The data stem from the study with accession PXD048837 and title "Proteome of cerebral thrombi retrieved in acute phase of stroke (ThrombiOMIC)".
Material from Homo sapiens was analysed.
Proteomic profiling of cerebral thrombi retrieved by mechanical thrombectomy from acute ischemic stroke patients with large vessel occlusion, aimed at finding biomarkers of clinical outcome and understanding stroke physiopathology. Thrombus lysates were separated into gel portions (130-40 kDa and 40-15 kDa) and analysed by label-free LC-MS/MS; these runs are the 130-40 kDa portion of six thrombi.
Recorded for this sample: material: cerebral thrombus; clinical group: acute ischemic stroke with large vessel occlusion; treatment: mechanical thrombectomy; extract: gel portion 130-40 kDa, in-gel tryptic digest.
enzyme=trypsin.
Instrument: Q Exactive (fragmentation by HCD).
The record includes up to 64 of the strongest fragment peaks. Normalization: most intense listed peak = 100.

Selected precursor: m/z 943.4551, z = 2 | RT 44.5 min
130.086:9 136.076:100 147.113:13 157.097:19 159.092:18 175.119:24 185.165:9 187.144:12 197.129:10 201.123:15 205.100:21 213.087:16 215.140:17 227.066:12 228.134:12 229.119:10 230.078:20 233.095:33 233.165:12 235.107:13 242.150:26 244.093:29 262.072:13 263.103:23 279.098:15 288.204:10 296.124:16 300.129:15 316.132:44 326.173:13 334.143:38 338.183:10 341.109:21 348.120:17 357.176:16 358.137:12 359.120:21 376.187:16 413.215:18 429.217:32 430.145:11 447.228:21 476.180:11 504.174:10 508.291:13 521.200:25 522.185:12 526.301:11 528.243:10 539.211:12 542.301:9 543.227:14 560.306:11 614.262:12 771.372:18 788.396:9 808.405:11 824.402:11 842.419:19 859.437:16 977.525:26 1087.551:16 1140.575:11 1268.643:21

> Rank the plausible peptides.
1) TMTIINNAIDFIQDNY, probability 99%

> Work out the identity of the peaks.
136.08 -> imm Y, 316.13 -> b3-H2O, 334.14 -> b3, 233.10 -> b2, 429.22 -> b4-H2O, 244.09 -> int(QD), 242.15 -> int(IQ), 521.20 -> y4-H2O, 263.10 -> int(DF), 447.23 -> b4, 205.10 -> a2, 230.08 -> int(DN), 842.42 -> b8-NH3, 771.37 -> b7-NH3, 413.22 -> int(INNA), 215.14 -> int(TI), 357.18 -> int(IQD), 1087.55 -> b10, 376.19 -> int(IDF), 859.44 -> b8, 296.12 -> y2, 300.13 -> int(NNA), 201.12 -> int(ID-CO), 279.10 -> y2-NH3, 235.11 -> int(DF-CO), 358.14 -> int(QDN), 228.13 -> int(IN), 187.14 -> int(TI-CO), 539.21 -> y4, 522.19 -> y4-NH3, 560.31 -> b5, 197.13 -> int(TI-H2O), 229.12 -> int(ID), 788.40 -> b7, 542.30 -> b5-H2O

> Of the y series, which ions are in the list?
y2 and y4.

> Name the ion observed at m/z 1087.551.
m/z 1087.551 = b10; the first 10 residues (TMTIINNAID), charge 1+.